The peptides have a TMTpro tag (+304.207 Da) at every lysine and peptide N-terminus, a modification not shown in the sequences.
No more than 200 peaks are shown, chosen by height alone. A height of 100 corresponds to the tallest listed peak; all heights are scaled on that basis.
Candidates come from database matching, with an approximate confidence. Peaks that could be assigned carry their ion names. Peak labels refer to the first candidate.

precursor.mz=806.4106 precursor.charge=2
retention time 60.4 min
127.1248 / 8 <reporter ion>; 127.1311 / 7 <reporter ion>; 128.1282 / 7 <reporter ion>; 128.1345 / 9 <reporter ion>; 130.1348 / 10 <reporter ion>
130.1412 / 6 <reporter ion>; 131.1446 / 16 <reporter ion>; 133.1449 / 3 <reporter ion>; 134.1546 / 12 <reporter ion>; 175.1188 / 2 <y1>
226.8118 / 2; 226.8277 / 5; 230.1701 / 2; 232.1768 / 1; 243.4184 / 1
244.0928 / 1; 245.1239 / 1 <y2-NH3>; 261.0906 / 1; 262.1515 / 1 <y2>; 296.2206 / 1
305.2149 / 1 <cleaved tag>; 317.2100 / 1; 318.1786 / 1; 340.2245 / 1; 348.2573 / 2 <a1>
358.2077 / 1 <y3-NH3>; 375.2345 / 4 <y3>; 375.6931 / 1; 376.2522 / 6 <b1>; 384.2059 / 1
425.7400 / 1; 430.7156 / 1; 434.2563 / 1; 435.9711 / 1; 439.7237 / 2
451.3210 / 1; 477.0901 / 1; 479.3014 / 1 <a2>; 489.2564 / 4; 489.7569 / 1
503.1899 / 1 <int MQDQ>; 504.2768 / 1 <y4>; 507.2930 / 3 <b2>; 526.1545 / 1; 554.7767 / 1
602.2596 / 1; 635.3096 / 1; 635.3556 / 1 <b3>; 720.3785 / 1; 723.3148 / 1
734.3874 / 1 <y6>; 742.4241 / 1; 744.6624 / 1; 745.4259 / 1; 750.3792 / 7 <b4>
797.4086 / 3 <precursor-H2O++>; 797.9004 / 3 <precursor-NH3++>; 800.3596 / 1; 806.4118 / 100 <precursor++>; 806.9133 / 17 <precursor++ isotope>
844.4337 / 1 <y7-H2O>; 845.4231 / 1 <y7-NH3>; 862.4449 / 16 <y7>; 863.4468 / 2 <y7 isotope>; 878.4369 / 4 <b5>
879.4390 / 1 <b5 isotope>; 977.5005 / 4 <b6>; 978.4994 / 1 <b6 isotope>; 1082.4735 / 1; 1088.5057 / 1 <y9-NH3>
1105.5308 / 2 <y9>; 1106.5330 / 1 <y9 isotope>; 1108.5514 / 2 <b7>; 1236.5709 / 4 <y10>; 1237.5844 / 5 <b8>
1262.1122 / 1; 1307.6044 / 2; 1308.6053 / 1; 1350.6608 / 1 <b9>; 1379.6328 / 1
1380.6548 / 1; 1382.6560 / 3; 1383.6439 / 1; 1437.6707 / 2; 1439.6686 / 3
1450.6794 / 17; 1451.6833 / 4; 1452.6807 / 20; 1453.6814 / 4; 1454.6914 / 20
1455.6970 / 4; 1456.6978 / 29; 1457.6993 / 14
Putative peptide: AMQDQVMELSR
ID confidence: high, 99%
Formula: C60[13C]7H115N17[15N]2O22S2; Calculated mass: 1610.8081 Da; Share of listed intensity explained: 64%; Backbone bonds with an ion: 10 of 10; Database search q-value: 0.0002; Observed mass: 1610.807 Da

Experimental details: Protease used: trypsin. The measurements were made on Orbitrap Fusion Lumos.